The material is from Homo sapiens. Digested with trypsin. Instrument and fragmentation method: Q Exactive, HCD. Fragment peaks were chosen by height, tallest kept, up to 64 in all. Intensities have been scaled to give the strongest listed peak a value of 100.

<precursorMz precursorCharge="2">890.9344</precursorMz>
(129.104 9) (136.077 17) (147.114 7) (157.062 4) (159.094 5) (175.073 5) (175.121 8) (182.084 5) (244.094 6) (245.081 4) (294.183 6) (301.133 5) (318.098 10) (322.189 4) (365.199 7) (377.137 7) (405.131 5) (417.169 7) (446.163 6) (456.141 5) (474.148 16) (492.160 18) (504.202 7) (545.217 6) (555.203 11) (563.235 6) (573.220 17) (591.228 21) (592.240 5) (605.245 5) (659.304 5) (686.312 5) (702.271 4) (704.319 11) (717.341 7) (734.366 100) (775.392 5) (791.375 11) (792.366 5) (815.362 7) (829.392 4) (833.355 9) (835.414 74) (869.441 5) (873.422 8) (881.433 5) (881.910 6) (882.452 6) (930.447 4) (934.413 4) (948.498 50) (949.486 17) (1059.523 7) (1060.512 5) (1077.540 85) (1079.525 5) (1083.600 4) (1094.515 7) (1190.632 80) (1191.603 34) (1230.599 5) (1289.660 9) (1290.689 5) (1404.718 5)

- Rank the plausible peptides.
  SSSDDVIELTPSNFNR
Posterior probability: 0.99

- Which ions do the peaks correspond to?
  157.062: b2-18
175.073: b2
175.121: y1
244.094: b3-18
318.098: SDD internal
377.137: b4
405.131: SSDD internal
417.169: SDDV internal
474.148: b5-18
492.160: b5
563.235: a6
573.220: b6-18
591.228: b6
686.312: b7-18
704.319: b7
717.341: y6-17
734.366: y6
815.362: b8-18
833.355: b8
835.414: y7
881.910: precursor-18^2
948.498: y8
1059.523: y9-18
1060.512: y9-17
1077.540: y9
1190.632: y10
1404.718: y12

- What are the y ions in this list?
  y1, y6, y7, y8, y9, y10 and y12.

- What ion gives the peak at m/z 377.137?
  The signal at m/z 377.137 is annotated b4: the first 4 residues (SSSD), charge 1+.

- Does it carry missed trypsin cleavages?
  There are none.

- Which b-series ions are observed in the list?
  b2, b4, b5, b6, b7 and b8.